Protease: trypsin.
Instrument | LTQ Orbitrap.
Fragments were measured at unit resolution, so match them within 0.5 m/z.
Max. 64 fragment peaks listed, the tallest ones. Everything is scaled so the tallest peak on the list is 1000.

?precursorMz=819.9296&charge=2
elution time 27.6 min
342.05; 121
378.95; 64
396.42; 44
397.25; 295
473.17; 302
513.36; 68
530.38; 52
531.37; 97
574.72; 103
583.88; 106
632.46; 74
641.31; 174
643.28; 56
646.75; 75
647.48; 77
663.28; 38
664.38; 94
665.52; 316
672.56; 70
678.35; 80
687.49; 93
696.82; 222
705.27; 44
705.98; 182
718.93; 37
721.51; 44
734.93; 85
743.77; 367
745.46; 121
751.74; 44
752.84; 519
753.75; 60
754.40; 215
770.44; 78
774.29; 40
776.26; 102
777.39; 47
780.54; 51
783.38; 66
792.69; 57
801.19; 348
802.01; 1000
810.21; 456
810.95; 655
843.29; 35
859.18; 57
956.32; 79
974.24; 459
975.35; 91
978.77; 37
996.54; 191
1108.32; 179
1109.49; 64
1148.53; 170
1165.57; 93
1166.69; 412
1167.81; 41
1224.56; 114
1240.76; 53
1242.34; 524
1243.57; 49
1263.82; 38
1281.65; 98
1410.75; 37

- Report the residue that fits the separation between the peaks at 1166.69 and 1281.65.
  The residue matching the gap of 114.96 is aspartate (D), residue mass 115.03.

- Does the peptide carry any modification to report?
  Yes, this peptide has a heavy SILAC label on K10, a heavy SILAC label on K11 and a heavy SILAC label on K14.

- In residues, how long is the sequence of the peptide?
  It contains 14 residues.

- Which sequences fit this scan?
  1) MPEDGLSEDK(+6.02)K(+6.02)PFK(+6.02) (99%)

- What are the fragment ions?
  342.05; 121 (unassigned)
378.95; 64 (unassigned)
396.42; 44 (unassigned)
397.25; 295 (y3)
473.17; 302 (b4)
513.36; 68 (y4-18)
530.38; 52 (unassigned)
531.37; 97 (y4)
574.72; 103 (unassigned)
583.88; 106 (y10^2)
632.46; 74 (unassigned)
641.31; 174 (y11^2)
643.28; 56 (b6)
646.75; 75 (unassigned)
647.48; 77 (y5-18)
663.28; 38 (unassigned)
664.38; 94 (unassigned)
665.52; 316 (y5)
672.56; 70 (unassigned)
678.35; 80 (unassigned)
687.49; 93 (unassigned)
696.82; 222 (y12-18^2)
705.27; 44 (unassigned)
705.98; 182 (y12^2)
718.93; 37 (unassigned)
721.51; 44 (unassigned)
734.93; 85 (unassigned)
743.77; 367 (b13^2)
745.46; 121 (y13-18^2)
751.74; 44 (unassigned)
752.84; 519 (unassigned)
753.75; 60 (unassigned)
754.40; 215 (y13^2)
770.44; 78 (unassigned)
774.29; 40 (unassigned)
776.26; 102 (unassigned)
777.39; 47 (unassigned)
780.54; 51 (y6)
783.38; 66 (unassigned)
792.69; 57 (unassigned)
801.19; 348 (unassigned)
802.01; 1000 (unassigned)
810.21; 456 (unassigned)
810.95; 655 (p-18^2)
843.29; 35 (unassigned)
859.18; 57 (b8)
956.32; 79 (b9-18)
974.24; 459 (b9)
975.35; 91 (b9 isotope)
978.77; 37 (unassigned)
996.54; 191 (y8)
1108.32; 179 (b10)
1109.49; 64 (b10 isotope)
1148.53; 170 (unassigned)
1165.57; 93 (unassigned)
1166.69; 412 (y10)
1167.81; 41 (y10 isotope)
1224.56; 114 (b11-18)
1240.76; 53 (unassigned)
1242.34; 524 (unassigned)
1243.57; 49 (unassigned)
1263.82; 38 (y11-18)
1281.65; 98 (y11)
1410.75; 37 (y12)

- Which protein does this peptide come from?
  Caldesmon 1 (Cald1, E9QA15), residues 598 to 611.

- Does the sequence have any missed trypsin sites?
  None were missed.

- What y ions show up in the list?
  y3, y4, y5, y6, y8, y10, y11, y12 and y13.